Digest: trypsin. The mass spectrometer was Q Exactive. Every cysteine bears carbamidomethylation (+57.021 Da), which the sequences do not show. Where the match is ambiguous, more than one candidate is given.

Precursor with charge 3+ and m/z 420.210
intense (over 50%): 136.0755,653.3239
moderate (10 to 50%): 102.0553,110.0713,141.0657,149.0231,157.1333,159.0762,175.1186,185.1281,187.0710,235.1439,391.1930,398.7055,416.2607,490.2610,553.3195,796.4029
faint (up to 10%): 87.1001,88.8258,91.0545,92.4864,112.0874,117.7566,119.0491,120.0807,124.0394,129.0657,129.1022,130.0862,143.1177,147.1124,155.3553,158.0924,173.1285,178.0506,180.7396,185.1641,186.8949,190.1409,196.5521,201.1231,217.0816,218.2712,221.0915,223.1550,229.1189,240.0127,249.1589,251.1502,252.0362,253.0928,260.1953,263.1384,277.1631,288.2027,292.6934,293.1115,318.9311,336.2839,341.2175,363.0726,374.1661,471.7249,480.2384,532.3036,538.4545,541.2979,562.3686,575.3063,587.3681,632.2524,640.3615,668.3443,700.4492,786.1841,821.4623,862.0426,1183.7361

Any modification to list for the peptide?
Negative.

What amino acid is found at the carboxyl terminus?
Arginine (R)

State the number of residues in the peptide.
Length: 12 residues.

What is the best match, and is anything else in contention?
GEIYGADHGIAR
Confidence: 98%

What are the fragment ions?
102.0553 [immonium E], 110.0713 [immonium H], 112.0874 [immonium R-NH3], 136.0755 [immonium Y], 158.0924 [y1-NH3], 159.0762 [a2], 175.1186 [y1], 187.0710 [b2], 277.1631 [y5 2+], 398.7055 [y8 2+], 416.2607 [y4], 471.7249 [y9-NH3 2+], 480.2384 [y9 2+], 553.3195 [y5], 668.3443 [y6], 796.4029 [y8]

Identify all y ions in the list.
y1, y4, y5, y6, y8 and y9.

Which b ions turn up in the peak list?
b2.

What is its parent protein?
All-trans-retinol 13,14-reductase (RETSAT, A0A671VYE8), residues 529 to 540.

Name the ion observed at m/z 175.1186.
m/z 175.1186, ion y1, the last residue (R), charge 1+.